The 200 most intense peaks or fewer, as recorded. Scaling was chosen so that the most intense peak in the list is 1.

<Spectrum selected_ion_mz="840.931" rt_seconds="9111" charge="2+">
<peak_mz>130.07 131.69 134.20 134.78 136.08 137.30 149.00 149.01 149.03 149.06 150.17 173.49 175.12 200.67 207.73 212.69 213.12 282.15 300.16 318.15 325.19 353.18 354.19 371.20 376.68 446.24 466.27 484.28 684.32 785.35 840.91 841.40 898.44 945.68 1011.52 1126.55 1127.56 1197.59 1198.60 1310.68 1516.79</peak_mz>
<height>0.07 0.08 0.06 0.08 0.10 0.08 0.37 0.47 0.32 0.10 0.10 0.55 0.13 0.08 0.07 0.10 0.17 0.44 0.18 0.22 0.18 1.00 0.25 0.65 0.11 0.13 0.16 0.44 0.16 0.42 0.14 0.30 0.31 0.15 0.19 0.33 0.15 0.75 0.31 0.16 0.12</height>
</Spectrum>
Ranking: {"(+27.99)-ALSAIADLLTNEHER": "90%"}
Chemical formula: C71H117N21O26 | Calculated monoisotopic mass: 1679.8479 Da | Protein match: Catenin delta-1 (CTNND1, O60716) | Position in protein: 711-725 | Taxon: Homo sapiens | Residues whose order the peaks leave open: A1-L2, T10-E14
Ions assigned:
* 175.12 = y1+
* 213.12 = b2+
* 282.15 = b3-H2O+
* 300.16 = b3+
* 353.18 = b4-H2O+
* 354.19 = b4-H2O+ isotope
* 371.20 = b4+
* 466.27 = b5-H2O+
* 484.28 = b5+
* 785.35 = y6+
* 898.44 = y7+
* 1011.52 = y8+
* 1126.55 = y9+
* 1127.56 = y9+ isotope
* 1197.59 = y10+
* 1198.60 = y10+ isotope
* 1310.68 = y11+

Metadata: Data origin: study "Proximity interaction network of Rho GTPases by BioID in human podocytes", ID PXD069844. The analysed material came from Homo sapiens. Doxycycline-induced BirA-Rho GTPase, 50 uM biotin 16 h, RIPA lysis, streptavidin pulldown, gel stacking band, trypsin digestion, nanoLC 3 h gradient, Orbitrap Fusion HCD, Mascot search. Recorded for this sample: material: immortalized podocytes, streptavidin pulldown; treatment: BioID bait Rac1; genotype: nucleotide-free mutant. Protein cleavage by trypsin. These spectra were measured on Orbitrap Fusion.